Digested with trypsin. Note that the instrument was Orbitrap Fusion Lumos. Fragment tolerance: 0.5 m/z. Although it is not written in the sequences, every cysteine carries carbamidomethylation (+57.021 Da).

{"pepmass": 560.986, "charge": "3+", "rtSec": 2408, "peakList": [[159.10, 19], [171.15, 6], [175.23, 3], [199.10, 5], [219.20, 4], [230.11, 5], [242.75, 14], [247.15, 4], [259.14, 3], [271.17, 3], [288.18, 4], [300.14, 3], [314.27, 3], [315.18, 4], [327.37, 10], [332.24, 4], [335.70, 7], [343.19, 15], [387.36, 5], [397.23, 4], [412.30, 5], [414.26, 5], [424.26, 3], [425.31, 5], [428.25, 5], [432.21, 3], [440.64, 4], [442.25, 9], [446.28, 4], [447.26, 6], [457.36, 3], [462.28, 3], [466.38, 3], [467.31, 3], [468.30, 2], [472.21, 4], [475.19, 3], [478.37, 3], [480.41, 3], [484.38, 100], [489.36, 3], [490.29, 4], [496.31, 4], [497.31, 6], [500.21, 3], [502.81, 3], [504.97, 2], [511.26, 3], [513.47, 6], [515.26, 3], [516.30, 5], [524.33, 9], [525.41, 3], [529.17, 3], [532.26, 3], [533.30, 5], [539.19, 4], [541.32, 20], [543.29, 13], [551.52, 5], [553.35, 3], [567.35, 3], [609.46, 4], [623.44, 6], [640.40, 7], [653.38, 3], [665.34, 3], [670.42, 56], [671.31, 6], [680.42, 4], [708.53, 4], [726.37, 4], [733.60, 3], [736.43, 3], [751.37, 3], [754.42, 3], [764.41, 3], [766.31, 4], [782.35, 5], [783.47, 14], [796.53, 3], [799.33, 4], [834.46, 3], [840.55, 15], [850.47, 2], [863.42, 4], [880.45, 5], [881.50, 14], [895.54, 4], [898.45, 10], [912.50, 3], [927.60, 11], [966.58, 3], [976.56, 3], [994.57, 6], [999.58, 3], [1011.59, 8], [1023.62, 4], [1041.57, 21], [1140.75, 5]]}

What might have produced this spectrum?
VVDNLVNSGLWPVLR
Reliability: 0.99
Alternative assignments: none close

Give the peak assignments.
159.10: immonium W, 171.15: a2, 175.23: y1, 199.10: b2, 242.75: y4^2, 288.18: y2, 314.27: b3, 387.36: y3, 428.25: b4, 466.38: y4-H2O, 484.38: y4, 524.33: b5-NH3, 525.41: b5-NH3 13C, 541.32: b5, 640.40: b6, 670.42: y5, 671.31: y5 13C, 754.42: b7, 783.47: y6, 840.55: y7, 881.50: b9-NH3, 898.45: b9, 927.60: y8, 1011.59: b10, 1041.57: y9, 1140.75: y10